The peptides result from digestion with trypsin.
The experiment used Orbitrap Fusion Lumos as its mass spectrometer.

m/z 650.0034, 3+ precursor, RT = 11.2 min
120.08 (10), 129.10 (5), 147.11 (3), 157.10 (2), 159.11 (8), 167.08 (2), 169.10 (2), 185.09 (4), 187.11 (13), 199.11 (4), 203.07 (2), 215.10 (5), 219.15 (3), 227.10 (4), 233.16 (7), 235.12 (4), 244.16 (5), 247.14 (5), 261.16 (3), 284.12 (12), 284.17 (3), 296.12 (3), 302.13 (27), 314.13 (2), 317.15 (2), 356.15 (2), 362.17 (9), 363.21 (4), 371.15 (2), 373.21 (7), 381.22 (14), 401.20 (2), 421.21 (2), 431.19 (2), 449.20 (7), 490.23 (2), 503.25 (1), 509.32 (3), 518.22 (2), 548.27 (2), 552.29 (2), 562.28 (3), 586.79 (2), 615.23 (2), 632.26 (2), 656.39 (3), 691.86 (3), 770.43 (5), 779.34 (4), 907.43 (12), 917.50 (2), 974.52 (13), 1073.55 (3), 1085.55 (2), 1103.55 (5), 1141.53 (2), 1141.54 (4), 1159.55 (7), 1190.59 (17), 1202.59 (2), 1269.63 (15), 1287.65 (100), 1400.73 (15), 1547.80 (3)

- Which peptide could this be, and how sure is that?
  VSDVFLPSEGFNFKPHK, probability 0.99

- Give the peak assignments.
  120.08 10 imm F
129.10 5 y1-H2O
147.11 3 y1
157.10 2 internal PS-CO
159.11 8 a2
167.08 2 internal PS-H2O
169.10 2 b2-H2O
185.09 4 internal PS
187.11 13 b2
199.11 4 unknown
203.07 2 internal SD
215.10 5 internal DV
219.15 3 internal VF-CO
227.10 4 unknown
233.16 7 internal FL-CO
235.12 4 internal PH
244.16 5 unknown
247.14 5 internal VF
261.16 3 internal FL
284.12 12 b3-H2O
284.17 3 y2
296.12 3 internal PSE-H2O
302.13 27 b3
314.13 2 internal PSE
317.15 2 unknown
356.15 2 unknown
362.17 9 internal DVF
363.21 4 y3-H2O
371.15 2 internal PSEG
373.21 7 a4
381.22 14 y3
401.20 2 b4
421.21 2 unknown
431.19 2 unknown
449.20 7 internal SDVF
490.23 2 unknown
503.25 1 unknown
509.32 3 y4
518.22 2 internal PSEGF
548.27 2 b5
552.29 2 y9++
562.28 3 unknown
586.79 2 y10-H2O++
615.23 2 unknown
632.26 2 unknown
656.39 3 y5
691.86 3 unknown
770.43 5 y6
779.34 4 unknown
907.43 12 unknown
917.50 2 y7
974.52 13 y8
1073.55 3 unknown
1085.55 2 y9-H2O
1103.55 5 unknown
1141.53 2 unknown
1141.54 4 unknown
1159.55 7 unknown
1190.59 17 y10
1202.59 2 unknown
1269.63 15 y11-H2O
1287.65 100 y11
1400.73 15 y12
1547.80 3 y13